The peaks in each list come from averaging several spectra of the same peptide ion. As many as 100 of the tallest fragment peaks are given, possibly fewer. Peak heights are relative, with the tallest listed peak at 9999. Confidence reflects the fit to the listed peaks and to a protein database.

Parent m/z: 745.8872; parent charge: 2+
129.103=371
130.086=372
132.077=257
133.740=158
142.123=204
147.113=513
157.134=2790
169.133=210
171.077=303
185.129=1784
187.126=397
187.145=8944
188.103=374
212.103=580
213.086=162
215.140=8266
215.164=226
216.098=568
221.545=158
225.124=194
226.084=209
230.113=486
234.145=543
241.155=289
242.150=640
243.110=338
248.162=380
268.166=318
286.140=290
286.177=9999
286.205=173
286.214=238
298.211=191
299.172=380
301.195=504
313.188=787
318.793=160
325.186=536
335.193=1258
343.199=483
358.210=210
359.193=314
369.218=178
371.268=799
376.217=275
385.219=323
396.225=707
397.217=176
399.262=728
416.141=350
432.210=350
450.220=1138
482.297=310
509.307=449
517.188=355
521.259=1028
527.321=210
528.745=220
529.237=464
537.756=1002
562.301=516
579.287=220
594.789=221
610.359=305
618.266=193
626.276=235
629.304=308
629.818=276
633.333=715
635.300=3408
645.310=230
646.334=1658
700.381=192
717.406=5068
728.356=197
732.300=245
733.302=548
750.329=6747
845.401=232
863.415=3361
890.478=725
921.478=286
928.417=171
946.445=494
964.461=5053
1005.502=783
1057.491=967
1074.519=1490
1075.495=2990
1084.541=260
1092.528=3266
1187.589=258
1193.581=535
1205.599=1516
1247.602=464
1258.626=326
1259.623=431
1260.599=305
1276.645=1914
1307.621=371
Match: LTALQTM[Oxidation]PGWQTK
How sure: 60%
Close rivals: LTAQLTM[Oxidation]PGWQTK 15%
Explained peaks (first sequence): 147.113: y1, 248.162: y2, 376.217: y3, 562.301: y4, 863.415: y7, 432.210: y7++, 964.461: y8, 1092.528: y9, 1205.599: y10, 1276.645: y11, 215.140: b2, 286.177: b3, 399.262: b4, 527.321: b5, 129.103: y1-H2O, 130.086: y1-NH3, 358.210: y3-H2O, 359.193: y3-NH3, 845.401: y7-H2O, 946.445: y8-H2O, 1074.519: y9-H2O, 1075.495: y9-NH3, 537.756: y9-H2O++, 1187.589: y10-H2O, 594.789: y10-NH3++, 1258.626: y11-H2O, 1259.623: y11-NH3, 629.818: y11-H2O++, 268.166: b3-H2O, 509.307: b5-H2O, 610.359: b6-H2O, 187.145: a2, 371.268: a4, 157.134: int. AL-CO, 185.129: int. AL, 212.103: int. QT-H2O, 230.113: int. QT, 242.150: int. LQ, 313.188: int. ALQ, 325.186: int. LQT-H2O, 343.199: int. LQT

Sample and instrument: In terms of species, the sample is from Escherichia coli. The technique used to fragment the peptides was HCD.